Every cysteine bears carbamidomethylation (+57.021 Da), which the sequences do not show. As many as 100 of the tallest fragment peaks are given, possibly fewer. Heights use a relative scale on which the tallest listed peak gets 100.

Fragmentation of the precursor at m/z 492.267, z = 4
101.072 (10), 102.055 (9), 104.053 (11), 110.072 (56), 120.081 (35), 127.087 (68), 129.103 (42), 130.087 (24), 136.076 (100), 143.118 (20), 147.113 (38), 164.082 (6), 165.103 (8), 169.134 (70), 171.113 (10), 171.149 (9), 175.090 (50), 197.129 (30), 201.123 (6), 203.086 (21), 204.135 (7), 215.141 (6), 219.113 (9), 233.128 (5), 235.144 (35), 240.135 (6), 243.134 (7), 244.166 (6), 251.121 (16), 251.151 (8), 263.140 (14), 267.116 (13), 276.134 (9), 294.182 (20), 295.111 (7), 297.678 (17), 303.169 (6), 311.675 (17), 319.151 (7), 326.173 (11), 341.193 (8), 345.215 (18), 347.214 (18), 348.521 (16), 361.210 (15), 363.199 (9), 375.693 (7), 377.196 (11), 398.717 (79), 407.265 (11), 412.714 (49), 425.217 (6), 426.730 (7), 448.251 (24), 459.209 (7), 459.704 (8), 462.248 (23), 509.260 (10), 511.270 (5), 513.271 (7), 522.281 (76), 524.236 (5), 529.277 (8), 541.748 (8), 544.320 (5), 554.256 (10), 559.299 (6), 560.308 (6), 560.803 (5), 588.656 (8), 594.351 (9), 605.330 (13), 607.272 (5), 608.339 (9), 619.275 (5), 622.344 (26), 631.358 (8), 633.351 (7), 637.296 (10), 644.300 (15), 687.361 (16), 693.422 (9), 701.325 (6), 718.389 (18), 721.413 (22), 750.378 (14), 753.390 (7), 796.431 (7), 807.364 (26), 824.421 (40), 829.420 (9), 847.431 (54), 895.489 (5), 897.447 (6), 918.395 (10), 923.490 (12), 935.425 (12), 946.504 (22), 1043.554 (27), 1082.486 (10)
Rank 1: AMLSRQHVPVESSHLFK
Estimated confidence: 0.99
Competing matches: none found
Molecular formula: C87H140N26O24S | Share of listed intensity explained: 45% | Order not fixed by the main ion series: A1-M2, L3-R5
Matched peaks:
522.281 → y9²⁺
110.072 → imm H
847.431 → y7
175.090 → a2
412.714 → b7²⁺
129.103 → y1-H2O
824.421 → b7
147.113 → y1
120.081 → imm F
1043.554 → y9
130.087 → y1-NH3
462.248 → b8²⁺
946.504 → y8
203.086 → b2
294.182 → y2
718.389 → y6
348.521 → y9³⁺
687.361 → b6
923.490 → b8
104.053 → imm M
407.265 → y3
326.173 → internal PVE
509.260 → internal SRQH
637.296 → internal PVESSH
101.072 → imm Q
829.420 → y7-H2O
102.055 → imm E
588.656 → y15³⁺
631.358 → y5
204.135 → y3²⁺
796.431 → a7
513.271 → y9-H2O²⁺
425.217 → internal SSHL
560.308 → b10²⁺
559.299 → b5
240.135 → y6³⁺
544.320 → y4
895.489 → a8

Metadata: The sample under study is from Homo sapiens. Recorded for this sample: method: Q Exactive, LC-MS/MS. The protease here was trypsin. The method of fragmentation was HCD.